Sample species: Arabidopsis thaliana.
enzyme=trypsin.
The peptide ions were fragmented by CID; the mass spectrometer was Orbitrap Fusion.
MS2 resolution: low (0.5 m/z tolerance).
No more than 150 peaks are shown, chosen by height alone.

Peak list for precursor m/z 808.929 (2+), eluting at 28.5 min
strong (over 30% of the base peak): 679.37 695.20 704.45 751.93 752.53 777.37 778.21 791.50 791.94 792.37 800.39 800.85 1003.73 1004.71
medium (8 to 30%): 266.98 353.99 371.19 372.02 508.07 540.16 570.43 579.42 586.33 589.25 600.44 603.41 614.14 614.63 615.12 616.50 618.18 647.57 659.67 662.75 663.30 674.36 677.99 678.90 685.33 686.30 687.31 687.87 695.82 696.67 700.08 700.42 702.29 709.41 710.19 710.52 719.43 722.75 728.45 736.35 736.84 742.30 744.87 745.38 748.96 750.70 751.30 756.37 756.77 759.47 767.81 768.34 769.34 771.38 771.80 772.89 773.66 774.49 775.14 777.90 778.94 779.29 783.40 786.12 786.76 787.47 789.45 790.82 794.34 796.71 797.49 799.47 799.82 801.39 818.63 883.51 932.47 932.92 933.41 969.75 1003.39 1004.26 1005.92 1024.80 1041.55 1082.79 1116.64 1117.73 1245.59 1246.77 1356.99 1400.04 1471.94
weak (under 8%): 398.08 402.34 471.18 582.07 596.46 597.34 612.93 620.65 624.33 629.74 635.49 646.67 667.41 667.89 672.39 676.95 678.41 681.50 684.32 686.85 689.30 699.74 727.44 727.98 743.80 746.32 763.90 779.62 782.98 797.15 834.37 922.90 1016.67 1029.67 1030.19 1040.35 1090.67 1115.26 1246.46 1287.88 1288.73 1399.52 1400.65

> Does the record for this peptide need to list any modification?
No, nothing to report.

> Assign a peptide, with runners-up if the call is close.
DKQELADTQKELAK, probability 99%

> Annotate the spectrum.
586.33 a5 | 596.46 b5-H2O | 597.34 b5-NH3 | 614.14 b5 | 667.41 b6-H2O | 685.33 b6 | 686.30 b6 iso1 | 783.40 b7-NH3 | 800.85 precursor-NH3 2+ | 883.51 b8-H2O | 932.47 y8 | 1003.73 y9 | 1029.67 b9 | 1116.64 y10 | 1245.59 y11 | 1246.46 y11 iso1 | 1399.52 b12